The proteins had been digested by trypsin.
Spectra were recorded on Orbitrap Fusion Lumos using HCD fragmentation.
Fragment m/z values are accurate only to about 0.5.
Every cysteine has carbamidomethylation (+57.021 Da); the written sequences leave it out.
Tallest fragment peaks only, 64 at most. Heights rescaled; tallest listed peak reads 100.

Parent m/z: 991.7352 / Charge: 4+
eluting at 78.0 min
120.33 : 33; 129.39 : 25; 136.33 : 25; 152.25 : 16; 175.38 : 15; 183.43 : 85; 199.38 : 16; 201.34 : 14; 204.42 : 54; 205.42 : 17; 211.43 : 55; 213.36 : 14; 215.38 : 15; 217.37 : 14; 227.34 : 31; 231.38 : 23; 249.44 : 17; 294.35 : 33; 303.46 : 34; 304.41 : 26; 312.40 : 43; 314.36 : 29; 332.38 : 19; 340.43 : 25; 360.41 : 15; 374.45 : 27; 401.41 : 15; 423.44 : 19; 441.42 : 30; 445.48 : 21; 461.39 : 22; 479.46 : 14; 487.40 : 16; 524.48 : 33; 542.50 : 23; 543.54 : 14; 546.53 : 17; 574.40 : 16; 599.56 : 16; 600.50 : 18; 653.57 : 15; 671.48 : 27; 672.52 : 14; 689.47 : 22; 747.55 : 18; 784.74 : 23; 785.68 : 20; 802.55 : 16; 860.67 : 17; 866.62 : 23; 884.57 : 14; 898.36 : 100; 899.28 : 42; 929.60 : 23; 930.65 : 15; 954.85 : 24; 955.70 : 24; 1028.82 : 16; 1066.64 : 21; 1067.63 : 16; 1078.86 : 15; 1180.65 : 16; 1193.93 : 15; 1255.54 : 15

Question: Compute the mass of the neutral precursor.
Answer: First m/z − 1.00728, then × 4: 3962.912 Da.

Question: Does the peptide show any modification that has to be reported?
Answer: No, none to report.

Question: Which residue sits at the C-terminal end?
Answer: Lysine (K).

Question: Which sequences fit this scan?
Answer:
1. FGVYSNTDAQDGIPLTETFLPELFQNHGYYTAAVGK	secure, 99%

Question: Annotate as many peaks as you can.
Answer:
y2 +GK	204.42
y3 +V	303.46
y4 +A	374.45
y5 +A	445.48
y6 +T	546.53
y9 +GYY	929.60
y16++	898.36
y17++ +L	954.85
y19++ +TF	1078.86
y21++ +TE	1193.93
b8	884.57
y1-H2O	129.39
y10 or b10-NH3	1066.64
y11 or b11-H2O	1180.65
b23++ or b12	1255.54
Imm-F	120.33
Imm-Y	136.33
y9 M+1	930.65

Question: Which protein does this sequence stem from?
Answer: Uncharacterized sulfatase YdeN (ydeN, P77318), residues 148 to 183.

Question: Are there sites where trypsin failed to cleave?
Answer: None.

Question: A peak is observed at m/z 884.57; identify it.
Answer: That's b8 at m/z 884.57, in other words the first 8 residues (FGVYSNTD), charge 1+.

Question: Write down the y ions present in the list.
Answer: y2, y3, y4, y5, y6, y9, y16, y17, y19 and y21.